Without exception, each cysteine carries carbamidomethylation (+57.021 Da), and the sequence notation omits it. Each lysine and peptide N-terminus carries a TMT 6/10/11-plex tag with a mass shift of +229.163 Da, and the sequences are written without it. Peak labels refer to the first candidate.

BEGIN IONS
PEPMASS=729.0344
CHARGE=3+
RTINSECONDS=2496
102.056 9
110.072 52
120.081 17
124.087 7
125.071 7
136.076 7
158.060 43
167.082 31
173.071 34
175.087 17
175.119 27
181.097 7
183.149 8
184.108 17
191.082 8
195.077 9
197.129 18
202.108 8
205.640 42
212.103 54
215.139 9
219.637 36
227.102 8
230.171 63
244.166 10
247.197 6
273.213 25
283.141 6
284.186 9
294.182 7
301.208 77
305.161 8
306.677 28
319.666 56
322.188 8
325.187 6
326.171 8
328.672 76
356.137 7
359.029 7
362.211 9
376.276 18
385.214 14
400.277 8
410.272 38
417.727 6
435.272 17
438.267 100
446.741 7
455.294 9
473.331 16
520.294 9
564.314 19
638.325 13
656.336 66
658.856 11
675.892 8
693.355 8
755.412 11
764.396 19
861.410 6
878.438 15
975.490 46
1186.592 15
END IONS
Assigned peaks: 175.12: y1 +R | 322.19: y2 +F | 435.27: y3 +L | 564.31: y4 +E | 693.36: y5 +E | 764.40: y6 +A | 878.44: y7 +N | 975.49: y8 +P | 1186.59: y10 +PN | 301.21: b1 +A | 438.27: b2 +H | 219.64: b2²⁺ | 656.34: b3 +W(diox) | 328.67: b3²⁺ | 385.21: b4²⁺ +L | 305.16: y2-NH3 | 861.41: y7-NH3 | 638.33: b3-H2O | 319.67: b3-H2O²⁺ | 273.21: a1 | 410.27: a2 | 184.11: internal PN-CO | 197.13: internal LT-H2O | 212.10: internal PN | 215.14: internal LT | 227.10: internal EP | 283.14: internal PNA | 356.14: internal HW(diox) | 102.06: Imm-E | 110.07: Imm-H | 120.08: Imm-F | 230.17: whole tag
Best match: AHW(diox)LTEPNPNAEELFR
Est. probability: 0.90
Mods: dioxidation on W3; Chemical formula: C95[13C]4H146N25[15N]O30; Calculated mass: 2184.0803 Da; Share of listed intensity explained: 69%; Species: Mus musculus

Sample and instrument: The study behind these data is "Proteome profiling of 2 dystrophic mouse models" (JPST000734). The specimen is from Mus musculus. Sample details: strain: C57BL/6 background; material: tibialis anterior muscle; health: mixed: healthy and Duchenne muscular dystrophy models; time: 80 weeks of age; multiplexed genotypes: wild type, mdx, mdx52 (3 mice each); fraction: IEF fraction 72. The protease here was trypsin. Measured on Q Exactive (HCD).